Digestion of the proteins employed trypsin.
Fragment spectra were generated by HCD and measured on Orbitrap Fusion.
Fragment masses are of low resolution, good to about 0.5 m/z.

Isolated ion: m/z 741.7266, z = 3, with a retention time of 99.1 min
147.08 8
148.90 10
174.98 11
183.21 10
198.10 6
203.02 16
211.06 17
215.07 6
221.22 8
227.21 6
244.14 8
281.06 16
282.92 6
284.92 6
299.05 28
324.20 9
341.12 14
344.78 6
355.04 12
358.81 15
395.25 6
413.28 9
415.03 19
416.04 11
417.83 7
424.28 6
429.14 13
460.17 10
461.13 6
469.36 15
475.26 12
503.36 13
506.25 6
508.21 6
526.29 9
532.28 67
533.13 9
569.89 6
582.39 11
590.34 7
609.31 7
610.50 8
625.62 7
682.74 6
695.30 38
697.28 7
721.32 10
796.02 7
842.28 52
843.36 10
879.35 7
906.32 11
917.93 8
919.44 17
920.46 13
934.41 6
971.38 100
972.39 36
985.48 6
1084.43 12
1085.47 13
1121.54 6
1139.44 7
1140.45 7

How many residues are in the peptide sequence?
21 residues.

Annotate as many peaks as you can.
y9 = 971.38 | y6 = 532.28 | y8 = 842.28 | y7 = 695.30 | y9 isotope = 972.39 | b2 = 203.02 | y5 = 475.26 | y10 = 1084.43 | y1 = 174.98 | y17++ or b9-H2O = 906.32 | y8 isotope = 843.36 | y6 isotope = 533.13 | b4 = 413.28 | b5 = 526.29 | b11 = 1139.44 | b11-H2O = 1121.54 | b5-H2O = 508.21 | b4-H2O = 395.25

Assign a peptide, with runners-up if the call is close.
TTPILVADINTIEFYGGGSVR - 99%

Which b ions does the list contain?
b2, b4, b5 and b11.

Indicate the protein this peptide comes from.
Amidinotransferase family protein (HMPREF0389_00349, D6GRZ3), residues 278 to 298.